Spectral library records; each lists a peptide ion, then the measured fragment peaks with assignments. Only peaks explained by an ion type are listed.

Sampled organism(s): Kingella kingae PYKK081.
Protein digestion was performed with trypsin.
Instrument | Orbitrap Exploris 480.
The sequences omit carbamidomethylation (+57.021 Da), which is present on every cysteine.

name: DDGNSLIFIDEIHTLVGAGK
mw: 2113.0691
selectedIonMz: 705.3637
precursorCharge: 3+
mz: [120.081, 129.103, 130.086, 147.114, 172.072, 173.129, 187.108, 201.124, 203.066, 204.135, 229.119, 231.062, 233.165, 241.095, 259.104, 261.159, 288.083, 332.195, 391.731, 402.126, 431.263, 489.156, 503.793, 505.231, 544.343, 570.308, 645.394, 782.452, 1024.578, 1139.610, 1252.690, 1399.765]
abundance: [35, 26, 17, 28, 16, 15, 27, 39, 44, 38, 13, 63, 71, 11, 14, 47, 20, 44, 13, 17, 20, 16, 12, 12, 18, 22, 43, 84, 16, 82, 89, 100]
label: ["imm F", "y1-H2O", "y1-NH3", "y1", "internal GN", "internal SL-CO", "y2-NH3", "internal SL", "a2", "y2", "internal ID", "b2", "internal IF-CO", "internal GNS-H2O", "internal GNS", "internal IF", "b3", "y4", "y8++", "b4", "y5", "b5", "y10-H2O++", "internal FIDE", "y6", "y11++", "y7", "y8", "y10", "y11", "y12", "y13"]
Certainty: confident, 99%